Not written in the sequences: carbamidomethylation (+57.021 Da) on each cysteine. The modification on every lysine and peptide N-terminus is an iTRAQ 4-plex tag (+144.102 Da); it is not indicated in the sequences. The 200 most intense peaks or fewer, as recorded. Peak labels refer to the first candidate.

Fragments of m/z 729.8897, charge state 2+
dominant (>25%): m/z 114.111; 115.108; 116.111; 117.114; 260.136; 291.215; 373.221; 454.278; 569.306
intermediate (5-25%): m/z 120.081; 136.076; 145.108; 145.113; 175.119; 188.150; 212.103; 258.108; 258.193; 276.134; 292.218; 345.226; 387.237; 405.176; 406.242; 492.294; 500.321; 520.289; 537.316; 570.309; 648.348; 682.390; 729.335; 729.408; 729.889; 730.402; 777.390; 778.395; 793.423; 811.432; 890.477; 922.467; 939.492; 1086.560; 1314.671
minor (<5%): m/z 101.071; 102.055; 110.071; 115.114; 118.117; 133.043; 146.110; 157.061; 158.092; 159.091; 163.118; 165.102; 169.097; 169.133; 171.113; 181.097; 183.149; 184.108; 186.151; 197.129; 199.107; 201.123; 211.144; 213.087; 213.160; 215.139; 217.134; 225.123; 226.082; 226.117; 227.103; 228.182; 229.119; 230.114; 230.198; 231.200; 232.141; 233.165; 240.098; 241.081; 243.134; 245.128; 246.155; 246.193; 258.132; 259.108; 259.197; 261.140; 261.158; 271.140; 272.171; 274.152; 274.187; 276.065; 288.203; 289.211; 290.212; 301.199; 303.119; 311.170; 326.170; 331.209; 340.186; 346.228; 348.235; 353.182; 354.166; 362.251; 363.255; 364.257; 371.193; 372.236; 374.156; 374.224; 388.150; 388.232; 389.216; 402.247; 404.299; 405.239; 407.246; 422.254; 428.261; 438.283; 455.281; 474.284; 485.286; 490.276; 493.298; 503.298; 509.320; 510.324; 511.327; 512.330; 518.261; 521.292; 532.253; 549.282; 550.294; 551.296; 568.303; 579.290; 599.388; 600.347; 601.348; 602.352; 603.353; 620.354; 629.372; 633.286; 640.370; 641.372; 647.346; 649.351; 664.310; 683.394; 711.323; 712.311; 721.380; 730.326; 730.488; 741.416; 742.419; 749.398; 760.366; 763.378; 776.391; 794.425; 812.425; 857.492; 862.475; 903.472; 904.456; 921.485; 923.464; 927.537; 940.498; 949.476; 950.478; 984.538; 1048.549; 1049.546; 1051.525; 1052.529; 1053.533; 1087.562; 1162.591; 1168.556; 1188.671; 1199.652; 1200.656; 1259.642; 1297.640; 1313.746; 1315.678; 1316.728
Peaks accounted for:
m/z 291.215: y1 +K
m/z 406.242: y2 +D
m/z 569.306: y3 +Y
m/z 682.390: y4 +I
m/z 811.432: y5 +E
m/z 939.492: y6 +Q
m/z 1086.560: y7 +F
m/z 1199.652: y8 +I
m/z 260.136: b1 +D
m/z 373.221: b2 +I
m/z 520.289: b3 +F
m/z 648.348: b4 +Q
m/z 777.390: b5 +E
m/z 890.477: b6 +I
m/z 1168.556: b8 +YD
m/z 274.187: y1-17
m/z 388.232: y2-18
m/z 389.216: y2-17
m/z 551.296: y3-18
m/z 793.423: y5-18
m/z 921.485: y6-18
m/z 922.467: y6-17
m/z 760.366: b5-17
m/z 232.141: a1
m/z 345.226: a2
m/z 492.294: a3
m/z 620.354: a4
m/z 749.398: a5
m/z 862.475: a6
m/z 721.380: precursor-17^2
m/z 729.889: precursor^2
m/z 215.139: internal-EI-28
m/z 225.123: internal-EI-18
m/z 230.114: internal-QE-28
m/z 233.165: internal-IF-28
m/z 240.098: internal-QE-18
m/z 243.134: internal-EI
m/z 258.108: internal-QE
m/z 261.158: internal-IF
m/z 276.134: internal-FQ
m/z 353.182: internal-QEI-18
m/z 371.193: internal-QEI
m/z 405.176: internal-FQE
m/z 518.261: internal-IFQE
m/z 101.071: Imm-Q
m/z 102.055: Imm-E
m/z 120.081: Imm-F
m/z 136.076: Imm-Y
m/z 145.108: intact tag
m/z 114.111: tag reporter
m/z 115.108: tag reporter
m/z 115.114: tag reporter
m/z 116.111: tag reporter
m/z 117.114: tag reporter
m/z 118.117: tag reporter 13C
m/z 146.110: intact tag 13C
m/z 261.140: b1 13C
m/z 292.218: y1 13C
m/z 346.228: a2 13C
m/z 374.224: b2 13C
m/z 407.246: y2 13C
m/z 493.298: a3 13C
m/z 521.292: b3 13C
m/z 570.309: y3 13C
m/z 649.351: b4 13C
m/z 683.394: y4 13C
m/z 778.395: b5 13C
m/z 794.425: y5-18 13C
m/z 923.464: y6-17 13C
m/z 940.498: y6 13C
m/z 1087.562: y7 13C
m/z 1200.656: y8 13C
First choice: DIFQEIYDK
Probability correct: 0.99
Mods: only the fixed ones; Formula: C62[13C]6H103N13[15N]2O20; Bonds covered: 8 of 8; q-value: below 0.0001; Source protein: Isocitrate dehydrogenase [NADP] cytoplasmic (Idh1, O88844); Position in protein: 225-233; Species: Mus musculus; Measured neutral mass: 1457.765 Da; Order not shown by the fragments: none

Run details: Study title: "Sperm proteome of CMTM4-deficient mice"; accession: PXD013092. Origin (species): Mus musculus. The peptides result from digestion with trypsin. The instrument in this experiment was Q Exactive.